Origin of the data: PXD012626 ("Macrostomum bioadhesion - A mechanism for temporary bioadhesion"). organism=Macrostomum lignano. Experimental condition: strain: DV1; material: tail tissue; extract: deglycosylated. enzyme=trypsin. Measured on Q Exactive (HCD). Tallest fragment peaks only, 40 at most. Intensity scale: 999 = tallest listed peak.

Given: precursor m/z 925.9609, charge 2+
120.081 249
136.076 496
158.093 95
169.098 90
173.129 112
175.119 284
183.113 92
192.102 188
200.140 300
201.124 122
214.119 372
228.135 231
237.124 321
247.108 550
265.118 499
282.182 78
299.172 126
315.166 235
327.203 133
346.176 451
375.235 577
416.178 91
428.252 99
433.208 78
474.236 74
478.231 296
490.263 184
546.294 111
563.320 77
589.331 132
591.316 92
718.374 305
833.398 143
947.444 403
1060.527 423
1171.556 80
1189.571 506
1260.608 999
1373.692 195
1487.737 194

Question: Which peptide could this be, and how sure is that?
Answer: YTVNIAELNDEVDSLR - 99%

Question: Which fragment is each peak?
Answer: 136.076 [immonium Y] | 158.093 [y1-NH3+] | 173.129 [int TV-CO] | 175.119 [y1+] | 183.113 [int TV-H2O] | 200.140 [int NI-CO] | 201.124 [int TV] | 214.119 [int VN] | 228.135 [int NI] | 237.124 [a2+] | 247.108 [b2-H2O+] | 265.118 [b2+] | 299.172 [int NIA] | 315.166 [int TVN] | 327.203 [int VNI] | 346.176 [b3-H2O+] | 375.235 [y3+] | 428.252 [int TVNI] | 478.231 [b4+] | 490.263 [y4+] | 563.320 [a5+] | 589.331 [y5+] | 591.316 [b5+] | 718.374 [y6+] | 833.398 [y7+] | 947.444 [y8+] | 1060.527 [y9+] | 1171.556 [y10-H2O+] | 1189.571 [y10+] | 1260.608 [y11+] | 1373.692 [y12+] | 1487.737 [y13+]

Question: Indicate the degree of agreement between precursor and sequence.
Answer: A theoretical m/z of 925.9602 puts the error at +0.8 ppm.

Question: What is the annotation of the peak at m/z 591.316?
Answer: At m/z 591.316 the ion is b5+, which denotes the first 5 residues (YTVNI), charge 1+.